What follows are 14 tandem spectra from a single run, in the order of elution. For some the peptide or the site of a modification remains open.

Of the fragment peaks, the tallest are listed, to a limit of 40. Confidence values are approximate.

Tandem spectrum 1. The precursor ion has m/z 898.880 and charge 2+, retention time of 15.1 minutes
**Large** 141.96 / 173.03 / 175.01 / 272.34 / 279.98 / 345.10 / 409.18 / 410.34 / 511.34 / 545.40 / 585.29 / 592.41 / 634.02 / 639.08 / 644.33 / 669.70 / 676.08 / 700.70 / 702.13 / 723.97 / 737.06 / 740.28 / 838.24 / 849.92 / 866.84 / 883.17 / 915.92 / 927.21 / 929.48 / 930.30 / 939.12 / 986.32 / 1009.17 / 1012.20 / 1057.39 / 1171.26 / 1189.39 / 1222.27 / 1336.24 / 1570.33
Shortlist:
1. SGSMTEQM[Oxidation]TNEQNAPR: 45%
2. SGSM[Oxidation]TEQMTNEQNAPR: 45%
Protein: MGC83495 protein (vwa5a.2.L, Q6IND5)
Measured neutral mass: 1795.745 Da
Peaks accounted for for the first candidate: 175.01: y1 +R, 272.34: y2 +P, 585.29: y5 +QNA, 929.48: y8 +TNE, 345.10: b4-H2O, 930.30: y8 isotope

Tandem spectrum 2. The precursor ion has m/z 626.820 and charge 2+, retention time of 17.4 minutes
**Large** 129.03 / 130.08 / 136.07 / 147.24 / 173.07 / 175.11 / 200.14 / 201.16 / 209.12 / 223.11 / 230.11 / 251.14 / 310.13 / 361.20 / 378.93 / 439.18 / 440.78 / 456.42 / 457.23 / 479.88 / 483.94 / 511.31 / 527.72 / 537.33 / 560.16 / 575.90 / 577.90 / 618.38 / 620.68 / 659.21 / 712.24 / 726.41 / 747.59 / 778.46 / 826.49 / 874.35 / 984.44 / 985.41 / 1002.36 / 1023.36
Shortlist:
1. HLQGSATFTYK: 98%
Cleavages seen: 5 of 10
Measured neutral mass: 1251.625 Da
Peaks accounted for: 147.24: y1 +K, 310.13: y2 +Y, 659.21: y5 +TFT, 874.35: y8 +GSA, 1002.36: y9 +Q, 251.14: b2 +HL, 378.93: b3 +Q, 129.03: y1-H2O, 712.24: y6-H2O, 984.44: y9-H2O, 361.20: b3-H2O, 223.11: a2, 136.07: Y immonium

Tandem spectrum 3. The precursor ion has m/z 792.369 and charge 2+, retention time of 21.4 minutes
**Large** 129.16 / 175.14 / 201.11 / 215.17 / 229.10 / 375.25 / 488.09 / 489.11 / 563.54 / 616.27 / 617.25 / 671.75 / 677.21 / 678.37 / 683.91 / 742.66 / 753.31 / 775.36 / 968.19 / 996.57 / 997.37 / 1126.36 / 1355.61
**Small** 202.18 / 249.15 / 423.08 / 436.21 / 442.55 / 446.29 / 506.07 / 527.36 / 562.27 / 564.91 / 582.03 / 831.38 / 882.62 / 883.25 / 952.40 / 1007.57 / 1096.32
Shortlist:
1. VEDDENEHQLSLR: 99%
Cleavages seen: 10 of 12
Measured neutral mass: 1582.723 Da
Peaks accounted for: 175.14: y1 +R, 375.25: y3 +SL, 488.09: y4 +L, 616.27: y5 +Q, 753.31: y6 +H, 882.62: y7 +E, 996.57: y8 +N, 563.54: y9++ +E, 1355.61: y11 +DD, 678.37: y11++, 742.66: y12++ +E, 229.10: b2 +VE, 831.38: b7, 968.19: b8 +H, 1096.32: b9 +Q, 201.11: a2

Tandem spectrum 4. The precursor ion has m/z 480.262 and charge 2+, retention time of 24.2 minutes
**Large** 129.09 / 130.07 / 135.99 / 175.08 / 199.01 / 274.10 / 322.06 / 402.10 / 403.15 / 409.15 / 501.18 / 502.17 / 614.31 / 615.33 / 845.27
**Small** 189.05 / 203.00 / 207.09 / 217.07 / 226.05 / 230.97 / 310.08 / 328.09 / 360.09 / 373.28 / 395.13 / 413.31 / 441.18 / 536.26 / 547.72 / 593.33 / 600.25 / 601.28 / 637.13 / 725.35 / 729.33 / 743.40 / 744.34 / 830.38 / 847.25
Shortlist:
1. ESELVQVR: 99%
Cleavages seen: 7 of 7
Measured neutral mass: 958.509 Da
Peaks accounted for: 175.08: y1 +R, 274.10: y2 +V, 402.10: y3 +Q, 501.18: y4 +V, 614.31: y5 +L, 743.40: y6 +E, 830.38: y7 +S, 217.07: b2 +ES, 725.35: y6-H2O, 199.01: b2-H2O, 328.09: b3-H2O, 441.18: b4-H2O, 189.05: a2, 502.17: y4 isotope, 615.33: y5 isotope, 744.34: y6 isotope

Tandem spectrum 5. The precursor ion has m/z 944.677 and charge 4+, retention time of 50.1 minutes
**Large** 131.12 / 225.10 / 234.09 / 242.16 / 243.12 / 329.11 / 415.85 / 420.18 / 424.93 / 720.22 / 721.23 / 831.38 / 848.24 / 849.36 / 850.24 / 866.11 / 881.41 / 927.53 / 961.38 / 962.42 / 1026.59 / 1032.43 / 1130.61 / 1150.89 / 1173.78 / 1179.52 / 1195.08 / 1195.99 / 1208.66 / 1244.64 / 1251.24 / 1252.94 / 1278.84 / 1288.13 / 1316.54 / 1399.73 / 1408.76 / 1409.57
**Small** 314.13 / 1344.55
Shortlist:
1. LQSPELEEEYGEKHMNGGVEEDENAIQGENSVSK: 90%
Cleavages seen: 8 of 33
Protein: Methionine aminopeptidase 2 (METAP2, A0A974DBE3)
Measured neutral mass: 3774.679 Da
Peaks accounted for: 234.09: y2 +SK, 420.18: y4 +SV, 720.22: y7 +GEN, 848.24: y8 +Q, 424.93: y8++, 961.38: y9 +I, 1032.43: y10 +A, 242.16: b2 +LQ, 329.11: b3 +S, 1251.24: y23++ or b22++, 721.23: y7 isotope, 849.36: y8 isotope, 962.42: y9 isotope

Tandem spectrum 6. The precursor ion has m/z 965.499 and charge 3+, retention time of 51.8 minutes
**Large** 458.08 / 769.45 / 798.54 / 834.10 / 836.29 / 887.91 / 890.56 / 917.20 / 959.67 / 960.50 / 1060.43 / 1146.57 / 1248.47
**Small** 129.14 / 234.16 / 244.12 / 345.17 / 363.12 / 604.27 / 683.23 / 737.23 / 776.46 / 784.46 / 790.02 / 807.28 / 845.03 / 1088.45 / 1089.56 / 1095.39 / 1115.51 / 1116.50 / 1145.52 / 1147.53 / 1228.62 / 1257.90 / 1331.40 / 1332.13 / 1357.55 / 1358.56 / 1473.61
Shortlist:
1. RLAAESVTFIGPDTHAIHAMGDKIESK: 90%
Cleavages seen: 10 of 26
Protein: Propionyl-CoA carboxylase alpha chain, mitochondrial (pcca.L, A0A1L8HH71)
Measured neutral mass: 2893.475 Da
Peaks accounted for: 234.16: y2 +SK, 363.12: y3 +E, 604.27: y5 +KI, 776.46: y7 +GD, 1115.51: y10 +HAM, 1228.62: y11 +I, 769.45: y14++ +THA, 1145.52: b11, 1357.55: b13 +PD, 798.54: b15++ +TH, 834.10: b16++ +A, 890.56: b17++ +I, 807.28: b23+++, 845.03: b24+++ +I, 1331.40: b25++ +E, 887.91: b25+++, 345.17: y3-H2O, 458.08: y4-H2O, 129.14: a1 or y1-H2O, 1060.43: b20++ or a10, 1088.45: b10 or b21++, 1257.90: b24-H2O++ or b24-NH3++, 959.67: parent-H2O+++, 1116.50: y10 isotope

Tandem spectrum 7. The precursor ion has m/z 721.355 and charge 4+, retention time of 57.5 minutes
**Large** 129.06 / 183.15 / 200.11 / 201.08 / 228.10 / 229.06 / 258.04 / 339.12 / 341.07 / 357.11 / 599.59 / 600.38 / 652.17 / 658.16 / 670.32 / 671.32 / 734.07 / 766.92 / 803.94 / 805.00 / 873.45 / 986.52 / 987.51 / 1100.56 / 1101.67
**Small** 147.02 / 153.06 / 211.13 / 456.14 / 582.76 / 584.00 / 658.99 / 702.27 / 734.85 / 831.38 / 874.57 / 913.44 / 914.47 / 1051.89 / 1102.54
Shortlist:
1. VEQVQVPMPEHSELEIDDHPVAQQK: 99%
Cleavages seen: 9 of 24
Protein: Uncharacterized protein LOC735156 isoform X1 (dlgap5.L, A0A8J1LF02)
Measured neutral mass: 2881.391 Da
Peaks accounted for: 147.02: y1 +K, 670.32: y6, 805.00: y14++, 873.45: y15++ +H, 582.76: y15+++, 986.52: y17++ +PE, 658.16: y17+++, 1051.89: y18++ +M, 1100.56: y19++ +P, 734.07: y19+++, 229.06: b2 +VE, 357.11: b3 +Q, 129.06: y1-H2O, 258.04: y2-NH3, 211.13: b2-H2O, 339.12: b3-H2O, 201.08: a2, 456.14: b4 or y4-H2O, 803.94: b21+++ or y21-H2O+++, 671.32: y6 isotope

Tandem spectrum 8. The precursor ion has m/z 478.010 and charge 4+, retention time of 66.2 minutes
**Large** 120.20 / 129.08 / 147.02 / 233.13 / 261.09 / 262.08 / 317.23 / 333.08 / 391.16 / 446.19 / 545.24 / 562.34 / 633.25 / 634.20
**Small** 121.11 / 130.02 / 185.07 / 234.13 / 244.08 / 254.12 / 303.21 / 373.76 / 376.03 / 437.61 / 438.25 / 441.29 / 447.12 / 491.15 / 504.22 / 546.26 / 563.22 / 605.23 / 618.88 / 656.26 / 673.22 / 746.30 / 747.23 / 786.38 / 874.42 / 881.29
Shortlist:
1. FIDDPRHIEIQVLADK: 99%
Cleavages seen: 10 of 15
Protein: Propionyl-CoA carboxylase alpha chain, mitochondrial (pcca.L, A0A1L8HH71)
Measured neutral mass: 1908.011 Da
Peaks accounted for: 147.02: y1 +K, 262.08: y2 +D, 333.08: y3 +A, 446.19: y4 +L, 545.24: y5 +V, 673.22: y6 +Q, 786.38: y7 +I, 261.09: b2 +FI, 376.03: b3 +D, 491.15: b4 +D, 562.34: b9++, 618.88: b10++ +I, 129.08: y1-H2O, 656.26: y6-NH3, 233.13: a2, 244.08: y2-H2O or b2-NH3, 441.29: b7++ or y11+++, 881.29: b7 or y15++, 120.20: F immonium, 447.12: y4 isotope, 546.26: y5 isotope

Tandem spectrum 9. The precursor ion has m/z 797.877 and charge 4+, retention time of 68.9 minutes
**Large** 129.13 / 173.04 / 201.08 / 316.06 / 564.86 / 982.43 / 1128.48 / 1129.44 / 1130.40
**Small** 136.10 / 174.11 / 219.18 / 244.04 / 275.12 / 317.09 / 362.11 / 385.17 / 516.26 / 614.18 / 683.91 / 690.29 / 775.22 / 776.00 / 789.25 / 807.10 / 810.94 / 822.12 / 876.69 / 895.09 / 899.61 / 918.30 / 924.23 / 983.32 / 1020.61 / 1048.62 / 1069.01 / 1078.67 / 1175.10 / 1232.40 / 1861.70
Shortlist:
1. SIDAEYYGYRDEDDGVLVPLEQEQEKK: 90%
Cleavages seen: 6 of 26
Protein: Pre-mRNA-splicing factor ISY1 homolog (isy1.L, Q6GQ78)
Measured neutral mass: 3187.479 Da
Peaks accounted for: 275.12: y2 +KK, 918.30: y7, 1128.48: y9 +PL, 564.86: y9++, 614.18: y10++ +V, 201.08: b2 +SI, 316.06: b3 +D, 173.04: a2, 516.26: y8++ or b5, 789.25: y6 or b13++, 136.10: Y immonium, 1129.44: y9 isotope

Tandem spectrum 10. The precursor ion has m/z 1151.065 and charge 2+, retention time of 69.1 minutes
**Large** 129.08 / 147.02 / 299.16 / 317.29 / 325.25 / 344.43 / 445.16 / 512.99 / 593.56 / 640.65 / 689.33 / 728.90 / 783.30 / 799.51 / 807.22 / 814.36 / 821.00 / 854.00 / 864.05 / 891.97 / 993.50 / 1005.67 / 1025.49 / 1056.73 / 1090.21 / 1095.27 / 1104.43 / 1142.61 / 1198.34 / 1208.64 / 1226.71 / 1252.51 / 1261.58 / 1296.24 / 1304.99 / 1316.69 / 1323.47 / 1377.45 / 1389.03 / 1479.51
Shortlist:
1. NSRYDGQIAVFGSGFQEQLGK: 90%
Cleavages seen: 5 of 20
Measured neutral mass: 2300.115 Da
Peaks accounted for: 147.02: y1 +K, 317.29: y3 +LG, 445.16: y4 +Q, 993.50: y9, 1104.43: b10, 129.08: y1-H2O, 299.16: y3-H2O, 1377.45: b13-H2O

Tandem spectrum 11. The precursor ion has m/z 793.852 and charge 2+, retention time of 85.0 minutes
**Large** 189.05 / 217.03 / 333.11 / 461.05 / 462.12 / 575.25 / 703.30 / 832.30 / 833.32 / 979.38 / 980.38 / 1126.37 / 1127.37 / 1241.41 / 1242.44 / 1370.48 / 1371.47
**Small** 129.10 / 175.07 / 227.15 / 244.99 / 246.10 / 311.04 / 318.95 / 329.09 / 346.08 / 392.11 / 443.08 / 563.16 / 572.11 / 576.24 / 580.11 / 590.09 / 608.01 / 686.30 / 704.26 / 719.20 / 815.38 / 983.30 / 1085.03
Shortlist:
1. SEEDFFEQLESAR: 99%
Cleavages seen: 11 of 12
Measured neutral mass: 1585.689 Da
Peaks accounted for: 175.07: y1 +R, 246.10: y2 +A, 333.11: y3 +S, 462.12: y4 +E, 575.25: y5 +L, 703.30: y6 +Q, 832.30: y7 +E, 979.38: y8 +F, 1126.37: y9 +F, 1241.41: y10 +D, 1370.48: y11 +E, 217.03: b2 +SE, 346.08: b3 +E, 461.05: b4 +D, 608.01: b5 +F, 686.30: y6-NH3, 815.38: y7-NH3, 443.08: b4-H2O, 590.09: b5-H2O, 189.05: a2, 580.11: a5, 576.24: y5 isotope, 704.26: y6 isotope, 833.32: y7 isotope, 980.38: y8 isotope, 1242.44: y10 isotope

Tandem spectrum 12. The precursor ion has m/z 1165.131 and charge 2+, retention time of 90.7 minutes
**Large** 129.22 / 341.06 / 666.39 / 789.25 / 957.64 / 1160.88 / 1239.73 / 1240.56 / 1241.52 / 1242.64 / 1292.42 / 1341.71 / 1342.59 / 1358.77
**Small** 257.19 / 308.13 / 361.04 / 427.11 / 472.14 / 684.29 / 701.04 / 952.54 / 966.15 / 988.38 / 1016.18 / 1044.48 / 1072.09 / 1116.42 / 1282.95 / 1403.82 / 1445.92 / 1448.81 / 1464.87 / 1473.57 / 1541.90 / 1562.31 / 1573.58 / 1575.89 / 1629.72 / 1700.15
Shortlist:
1. ETLQQTSSLTPVSPATVDLTLK: 90%
Cleavages seen: 9 of 21
Protein: protein PRRC2C isoform X1 (prrc2c.L, A0A8J0UXG1)
Measured neutral mass: 2328.247 Da
Peaks accounted for: 361.04: y3 +TLK, 789.25: y7, 957.64: y9 +PA, 1044.48: y10 +S, 1240.56: y12 +PV, 1341.71: y13 +T, 1541.90: y15 +SL, 472.14: b4, 701.04: b6 +QT, 988.38: b9 +SSL, 684.29: b6-NH3, 1241.52: y12 isotope, 1342.59: y13 isotope

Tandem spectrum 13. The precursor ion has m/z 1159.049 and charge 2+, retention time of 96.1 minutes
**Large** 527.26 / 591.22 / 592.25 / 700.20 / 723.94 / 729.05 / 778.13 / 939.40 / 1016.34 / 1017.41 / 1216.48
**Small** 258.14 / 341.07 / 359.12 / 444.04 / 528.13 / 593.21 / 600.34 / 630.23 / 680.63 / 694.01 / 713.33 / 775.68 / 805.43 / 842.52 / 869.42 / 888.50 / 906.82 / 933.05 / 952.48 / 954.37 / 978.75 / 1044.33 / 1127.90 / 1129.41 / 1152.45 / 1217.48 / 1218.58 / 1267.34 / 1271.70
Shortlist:
1. VDSGIQEGSDISIFYDPM[Oxidation]ISK: 90%
Cleavages seen: 7 of 20
Protein: Propionyl-CoA carboxylase alpha chain, mitochondrial (pcca.L, A0A1L8HH71)
Measured neutral mass: 2316.083 Da
Peaks accounted for: 591.22: y5, 869.42: y7 +YD, 1016.34: y8 +F, 1129.41: y9 +I, 1216.48: y10 +S, 359.12: b4, 600.34: b6 +IQ, 341.07: b4-H2O, 444.04: a5, 592.25: y5 isotope, 1217.48: y10 isotope

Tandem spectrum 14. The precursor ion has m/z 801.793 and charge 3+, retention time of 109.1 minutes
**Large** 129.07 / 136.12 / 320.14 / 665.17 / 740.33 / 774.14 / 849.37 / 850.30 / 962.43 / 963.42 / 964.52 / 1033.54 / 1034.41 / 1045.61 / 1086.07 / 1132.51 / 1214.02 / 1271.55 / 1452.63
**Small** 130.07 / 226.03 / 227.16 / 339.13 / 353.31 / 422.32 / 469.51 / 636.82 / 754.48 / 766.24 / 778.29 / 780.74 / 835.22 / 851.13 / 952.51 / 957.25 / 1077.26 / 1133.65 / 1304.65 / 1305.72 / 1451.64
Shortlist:
1. SVKPQILSVFGDVALAIGGEFKK: 90%
Cleavages seen: 10 of 22
Measured neutral mass: 2402.357 Da
Peaks accounted for: 422.32: y3 +FKK, 665.17: y6 +GGE, 778.29: y7 +I, 849.37: y8 +A, 962.43: y9 +L, 1033.54: y10 +A, 1132.51: y11 +V, 1304.65: y13 +GD, 1451.64: y14 +F, 766.24: b7, 952.51: b9 +SV, 1271.55: b12 +FGD, 636.82: b12++, 129.07: y1-H2O, 1133.65: y11 isotope, 1305.72: y13 isotope, 1452.63: y14 isotope

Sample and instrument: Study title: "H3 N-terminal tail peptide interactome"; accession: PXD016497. Source species: Xenopus laevis. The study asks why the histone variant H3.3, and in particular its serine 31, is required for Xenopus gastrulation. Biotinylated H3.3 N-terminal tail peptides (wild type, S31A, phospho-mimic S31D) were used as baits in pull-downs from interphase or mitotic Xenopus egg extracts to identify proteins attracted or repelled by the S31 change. Streptavidin beads carrying biotinylated H3.3 tail peptides incubated with interphase or mitotic egg extracts, washed, on-bead trypsin/LysC digestion, C18 StageTip desalting; RSLCnano nanoLC coupled to an Orbitrap Fusion Tribrid; Sequest HF search (Proteome Discoverer). Experimental condition: material: egg extract; extract: biotinylated H3.3 N-terminal tail peptide pull-down, streptavidin beads. The enzyme used for digestion was trypsin. MS/MS fragmentation: HCD. Fragment tolerance: 0.5 m/z.